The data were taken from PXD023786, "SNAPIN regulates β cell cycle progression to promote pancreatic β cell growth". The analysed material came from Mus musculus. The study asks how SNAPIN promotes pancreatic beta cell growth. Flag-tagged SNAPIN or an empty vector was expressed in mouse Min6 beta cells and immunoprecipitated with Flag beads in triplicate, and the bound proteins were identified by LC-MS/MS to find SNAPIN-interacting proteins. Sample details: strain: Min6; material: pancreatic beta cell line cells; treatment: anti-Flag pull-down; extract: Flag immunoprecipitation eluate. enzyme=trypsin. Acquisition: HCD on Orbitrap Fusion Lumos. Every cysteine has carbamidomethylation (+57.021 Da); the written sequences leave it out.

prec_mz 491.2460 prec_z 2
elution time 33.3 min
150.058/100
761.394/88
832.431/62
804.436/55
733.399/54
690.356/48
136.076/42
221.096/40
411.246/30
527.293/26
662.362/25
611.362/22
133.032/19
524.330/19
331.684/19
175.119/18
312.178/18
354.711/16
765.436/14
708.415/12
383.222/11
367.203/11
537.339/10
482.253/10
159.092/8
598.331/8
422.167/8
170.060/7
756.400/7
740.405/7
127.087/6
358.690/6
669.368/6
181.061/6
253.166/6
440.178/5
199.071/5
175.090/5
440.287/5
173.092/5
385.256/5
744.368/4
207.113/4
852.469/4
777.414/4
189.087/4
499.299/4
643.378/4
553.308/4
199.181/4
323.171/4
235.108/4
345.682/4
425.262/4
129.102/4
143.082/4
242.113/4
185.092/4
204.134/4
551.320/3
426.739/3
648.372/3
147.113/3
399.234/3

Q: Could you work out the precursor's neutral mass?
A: It comes to 980.477 Da, via (m/z − 1.00728) × 2.

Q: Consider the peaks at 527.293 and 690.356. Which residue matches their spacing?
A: The residue matching the gap of 163.063 is tyrosine (Y), residue mass 163.063.

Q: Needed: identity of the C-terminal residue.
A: M (methionine).

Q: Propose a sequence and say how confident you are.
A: LREQYAAM (confidence 0.98)

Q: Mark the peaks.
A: 150.058 -> y1 | 221.096 -> y2 | 399.234 -> b3 | 527.293 -> b4 | 690.356 -> b5 | 345.682 -> b5++ | 761.394 -> b6 | 832.431 -> b7 | 253.166 -> b2-NH3 | 744.368 -> b6-NH3 | 499.299 -> a4 | 662.362 -> a5 | 733.399 -> a6 | 804.436 -> a7 | 143.082 -> internal AA | 207.113 -> internal YA-CO | 235.108 -> internal YA | 136.076 -> immonium Y

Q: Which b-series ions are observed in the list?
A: b3, b4, b5, b6 and b7.

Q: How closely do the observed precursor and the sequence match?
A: We calculate m/z 491.2448, so the error is +2.5 ppm.

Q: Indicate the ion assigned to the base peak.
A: m/z 150.058: y1, the last residue (M), charge 1+.